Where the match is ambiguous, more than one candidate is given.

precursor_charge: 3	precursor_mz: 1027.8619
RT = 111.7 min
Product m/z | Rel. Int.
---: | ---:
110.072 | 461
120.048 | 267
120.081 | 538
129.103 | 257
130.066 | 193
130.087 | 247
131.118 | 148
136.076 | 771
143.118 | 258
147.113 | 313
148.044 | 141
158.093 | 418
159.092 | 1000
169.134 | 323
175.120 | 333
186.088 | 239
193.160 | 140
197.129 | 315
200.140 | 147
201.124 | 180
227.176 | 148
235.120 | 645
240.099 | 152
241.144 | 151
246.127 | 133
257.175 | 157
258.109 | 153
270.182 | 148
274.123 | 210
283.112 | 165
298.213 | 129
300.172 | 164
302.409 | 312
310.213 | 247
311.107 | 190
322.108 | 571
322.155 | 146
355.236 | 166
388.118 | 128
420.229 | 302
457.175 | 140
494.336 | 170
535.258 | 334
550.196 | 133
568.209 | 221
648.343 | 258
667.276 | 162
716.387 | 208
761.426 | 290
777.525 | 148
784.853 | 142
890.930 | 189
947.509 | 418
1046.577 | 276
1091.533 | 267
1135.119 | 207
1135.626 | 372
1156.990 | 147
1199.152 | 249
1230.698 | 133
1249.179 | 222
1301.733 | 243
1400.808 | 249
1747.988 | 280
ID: SSM[Oxidation]YTVGAPHTWPHIVAALVWLIDC[Carbamidomethyl]IK
Match probability: 99%
PTMs: oxidation on M3 and carbamidomethylation on C25
Formula: C143H217N35O37S2
Calculated mass: 3080.5616 Da
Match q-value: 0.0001
From protein: Kinetochore protein NDC80 homolog (NDC80, O14777)
Location: 167-193
Measured neutral mass: 3080.564 Da
Order not shown by the fragments: S1-M3, Y4-V6, G7-A8, P9-W12, P13-H14, A18-L19, C25-I26
Explained peaks: 110.072 (imm(H)), 129.103 (y_1-H2O), 130.087 (y_1-NH3), 136.076 (imm(Y)), 147.113 (y_1), 159.092 (imm(W)), 201.124 (TV internal), 227.176 (LI internal), 235.120 (PH internal), 246.127 (C[Carbamidomethyl]I-CO internal), 258.109 (b_3-CH4SO), 274.123 (C[Carbamidomethyl]I internal), 283.112 (M[Oxidation]Y-CO internal), 300.172 (WL internal), 311.107 (M[Oxidation]Y internal), 322.108 (b_3), 355.236 (IVAA internal), 420.229 (y_3), 535.258 (y_4), 568.209 (b_5-H2O), 648.343 (y_5), 667.276 (b_6-H2O), 761.426 (y_6), 784.853 (b_14^2+), 890.930 (b_16^2+), 947.509 (y_7), 1046.577 (y_8), 1135.119 (y_19^2+), 1135.626 (y_19^2+ M+1), 1199.152 (y_21^2+), 1230.698 (y_10), 1301.733 (y_11), 1400.808 (y_12), 1747.988 (y_15)

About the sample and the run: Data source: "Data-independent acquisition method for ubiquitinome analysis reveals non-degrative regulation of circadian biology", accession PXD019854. The sample was obtained from Homo sapiens. Recorded for this sample: strain: U2OS; material: cells; treatment: MG132 (proteasome inhibitor); dose: 10 µM; time: 4 h; medium: DMEM with 10% fetal bovine serum; extract: diGly (K-ε-GG) antibody enrichment; fraction: pool P1. The enzyme used for digestion was trypsin. Measured on Q Exactive (HCD).